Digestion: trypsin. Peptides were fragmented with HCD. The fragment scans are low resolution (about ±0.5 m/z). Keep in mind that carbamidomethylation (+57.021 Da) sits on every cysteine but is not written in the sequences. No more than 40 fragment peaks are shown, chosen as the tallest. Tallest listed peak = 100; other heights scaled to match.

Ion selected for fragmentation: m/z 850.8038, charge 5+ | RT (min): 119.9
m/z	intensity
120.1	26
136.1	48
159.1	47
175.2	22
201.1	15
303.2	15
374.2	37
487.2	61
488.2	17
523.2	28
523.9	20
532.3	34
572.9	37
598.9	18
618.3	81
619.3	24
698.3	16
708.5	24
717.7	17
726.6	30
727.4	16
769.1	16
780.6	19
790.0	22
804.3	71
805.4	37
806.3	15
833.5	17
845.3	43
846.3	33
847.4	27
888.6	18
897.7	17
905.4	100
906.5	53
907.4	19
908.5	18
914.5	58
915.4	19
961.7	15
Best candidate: LRPEDSFMSVYPMQTEHHQTPLDYNTQVTWMLAQR 90%
Modified residues: none | Chemical formula: C187H281N51O57S3 | Monoisotopic mass: 4248.9820 Da | Error: +0.2 ppm | Matched intensity: 60% | Bond coverage: 10 of 34 | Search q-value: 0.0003 | Observed mass: 4248.983 Da
Interpreted peaks:
120.1	26	immonium F
136.1	48	immonium Y
159.1	47	immonium W
175.2	22	y(1) or b(3)-H2O++
201.1	15	?
303.2	15	y(2)
374.2	37	y(3)
487.2	61	y(4)
488.2	17	y(4) 13C
523.2	28	?
523.9	20	?
532.3	34	b(9)++
572.9	37	?
598.9	18	?
618.3	81	y(5)
619.3	24	y(5) 13C
698.3	16	b(6)
708.5	24	?
717.7	17	?
726.6	30	?
727.4	16	?
769.1	16	?
780.6	19	y(19)+++
790.0	22	?
804.3	71	y(6)
805.4	37	y(6) 13C
806.3	15	?
833.5	17	?
845.3	43	b(7)
846.3	33	?
847.4	27	?
888.6	18	?
897.7	17	?
905.4	100	y(7)
906.5	53	y(7) 13C
907.4	19	?
908.5	18	?
914.5	58	?
915.4	19	?
961.7	15	?